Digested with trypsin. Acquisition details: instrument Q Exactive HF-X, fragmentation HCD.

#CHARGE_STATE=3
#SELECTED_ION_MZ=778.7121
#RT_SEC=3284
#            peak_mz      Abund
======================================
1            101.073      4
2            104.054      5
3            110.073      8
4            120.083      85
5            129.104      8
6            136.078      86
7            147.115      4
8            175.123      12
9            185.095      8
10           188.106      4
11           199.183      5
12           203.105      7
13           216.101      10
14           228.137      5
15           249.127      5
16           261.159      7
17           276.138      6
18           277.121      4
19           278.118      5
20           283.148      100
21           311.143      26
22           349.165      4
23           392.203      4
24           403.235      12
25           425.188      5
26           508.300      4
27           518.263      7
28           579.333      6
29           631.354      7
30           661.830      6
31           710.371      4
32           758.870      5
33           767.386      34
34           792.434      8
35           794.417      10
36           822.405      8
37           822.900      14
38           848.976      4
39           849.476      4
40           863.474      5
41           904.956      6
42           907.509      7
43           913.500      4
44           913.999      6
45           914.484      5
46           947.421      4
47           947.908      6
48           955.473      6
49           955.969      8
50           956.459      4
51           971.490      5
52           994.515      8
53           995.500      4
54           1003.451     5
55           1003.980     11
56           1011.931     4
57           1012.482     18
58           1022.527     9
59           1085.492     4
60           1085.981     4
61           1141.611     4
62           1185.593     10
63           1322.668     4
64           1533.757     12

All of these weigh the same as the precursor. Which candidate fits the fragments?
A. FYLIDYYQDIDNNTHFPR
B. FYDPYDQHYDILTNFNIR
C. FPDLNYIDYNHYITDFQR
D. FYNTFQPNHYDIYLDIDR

D

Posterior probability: 99%
Fragment annotation: 175.123 [y1], 403.235 [y3], 518.263 [y4], 631.354 [y5], 794.417 [y6], 1022.527 [y8], 1185.593 [y9], 661.830 [y10²⁺], 1533.757 [y12], 767.386 [y12²⁺], 955.473 [y15²⁺], 1012.482 [y16²⁺], 311.143 [b2], 425.188 [b3], 758.870 [y12-NH3²⁺], 822.405 [y13-H2O²⁺], 822.900 [y13-NH3²⁺], 1003.980 [y16-NH3²⁺], 283.148 [a2], 188.106 [int NT-CO], 216.101 [int NT], 249.127 [int TF], 276.138 [int FQ], 278.118 [int YN], 349.165 [int PNH], 101.073 [Imm-Q], 110.073 [Imm-H], 120.083 [Imm-F], 136.078 [Imm-Y], 955.969 [y15²⁺+i]
Probably co-isolated: ILEEAHVAMPSGEGFGMAGYLR/3 at m/z 779.06, with 579.333 [y5], 710.371 [y6], 792.434 [b7], 863.474 [b8], 971.490 [y9], 994.515 [b9]